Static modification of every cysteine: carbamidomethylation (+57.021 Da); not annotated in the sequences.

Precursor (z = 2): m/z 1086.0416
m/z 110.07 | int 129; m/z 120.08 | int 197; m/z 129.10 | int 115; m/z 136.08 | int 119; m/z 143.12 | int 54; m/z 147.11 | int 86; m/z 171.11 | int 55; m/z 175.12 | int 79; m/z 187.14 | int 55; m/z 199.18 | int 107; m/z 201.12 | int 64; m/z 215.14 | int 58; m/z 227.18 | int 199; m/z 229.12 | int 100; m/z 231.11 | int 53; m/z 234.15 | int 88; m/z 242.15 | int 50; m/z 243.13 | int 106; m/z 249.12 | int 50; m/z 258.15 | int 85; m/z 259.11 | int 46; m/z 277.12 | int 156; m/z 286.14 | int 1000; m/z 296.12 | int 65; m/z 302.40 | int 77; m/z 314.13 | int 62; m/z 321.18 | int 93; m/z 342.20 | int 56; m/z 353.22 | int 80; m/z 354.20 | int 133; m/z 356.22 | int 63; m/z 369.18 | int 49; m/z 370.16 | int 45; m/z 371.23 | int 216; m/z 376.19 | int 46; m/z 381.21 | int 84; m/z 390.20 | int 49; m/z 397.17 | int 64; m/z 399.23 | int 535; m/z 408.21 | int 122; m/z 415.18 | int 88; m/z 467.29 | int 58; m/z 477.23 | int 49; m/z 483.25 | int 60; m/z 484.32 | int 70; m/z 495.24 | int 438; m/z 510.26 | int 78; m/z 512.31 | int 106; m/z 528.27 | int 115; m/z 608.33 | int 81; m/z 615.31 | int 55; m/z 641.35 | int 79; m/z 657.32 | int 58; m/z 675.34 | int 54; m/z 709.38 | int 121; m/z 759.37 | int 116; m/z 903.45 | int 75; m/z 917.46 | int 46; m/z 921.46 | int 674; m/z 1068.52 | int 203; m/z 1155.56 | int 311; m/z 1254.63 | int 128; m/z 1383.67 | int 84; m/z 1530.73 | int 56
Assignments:
147.11 y1
234.15 y2
321.18 y3
408.21 y4
495.24 y5
608.33 y6
709.38 y7
921.46 y9
1068.52 y10
1155.56 y11
1254.63 y12
1383.67 y13
1530.73 y14
286.14 b3
399.23 b4
512.31 b5
641.35 b6
917.46 b8
129.10 y1-H2O
390.20 y4-H2O
477.23 y5-H2O
903.45 y9-H2O
381.21 b4-H2O
258.15 a3
371.23 a4
484.32 a5
187.14 internal TI-CO
199.18 internal LL-CO
201.12 internal IS
215.14 internal TI
227.18 internal LL
229.12 internal DL
243.13 internal IE
249.12 internal EF-CO
259.11 internal EF-H2O
277.12 internal EF
296.12 internal PDT-H2O
314.13 internal PDT
342.20 internal DLL
356.22 internal LIE
376.19 internal FEV
120.08 imm F
Assignment: GDLLIEFEVSFPDTISSSSK, confident
Molecular formula: C97H151N21O35 | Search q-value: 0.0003 | Organism: Homo sapiens | Neutral mass: 2170.069 Da

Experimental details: Species: Homo sapiens. Sample conditions: strain: U2OS; material: cells; treatment: MG132 (proteasome inhibitor); dose: 10 µM; time: 4 h; medium: DMEM with 10% fetal bovine serum; extract: diGly (K-ε-GG) antibody enrichment; fraction: pool P2. Protease: trypsin. Instrument: Q Exactive; fragmentation: HCD.